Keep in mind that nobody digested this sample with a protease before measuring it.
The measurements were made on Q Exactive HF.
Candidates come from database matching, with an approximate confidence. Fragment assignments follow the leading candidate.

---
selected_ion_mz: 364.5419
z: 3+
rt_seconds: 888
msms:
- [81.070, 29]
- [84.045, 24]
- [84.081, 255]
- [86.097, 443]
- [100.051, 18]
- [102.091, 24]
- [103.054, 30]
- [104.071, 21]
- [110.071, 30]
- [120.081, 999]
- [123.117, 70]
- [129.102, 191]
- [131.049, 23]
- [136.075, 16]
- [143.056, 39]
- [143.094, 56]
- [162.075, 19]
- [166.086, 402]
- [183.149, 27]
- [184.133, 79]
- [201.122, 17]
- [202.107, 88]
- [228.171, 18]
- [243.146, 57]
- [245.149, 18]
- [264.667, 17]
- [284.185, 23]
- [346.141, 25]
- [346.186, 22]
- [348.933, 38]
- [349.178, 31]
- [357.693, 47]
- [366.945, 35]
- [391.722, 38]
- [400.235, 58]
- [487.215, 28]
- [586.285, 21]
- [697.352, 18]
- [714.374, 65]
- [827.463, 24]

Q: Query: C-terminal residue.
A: Phenylalanine, symbol F.

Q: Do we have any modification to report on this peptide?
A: No, none to report.

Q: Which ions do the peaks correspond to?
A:
  166.086 y1 +F
  228.171 b2 +KV
  714.374 b6
  357.693 b6(2+)
  827.463 b7 +I
  697.352 b6-NH3
  349.178 b6-NH3(2+)
  487.215 KEND internal
  84.045 imm E-H2O
  84.081 imm K-NH3
  86.097 imm L/I
  120.081 imm F

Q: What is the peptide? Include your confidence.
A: KVKENDIVF
Estimated confidence: 98%
Alternative assignments: none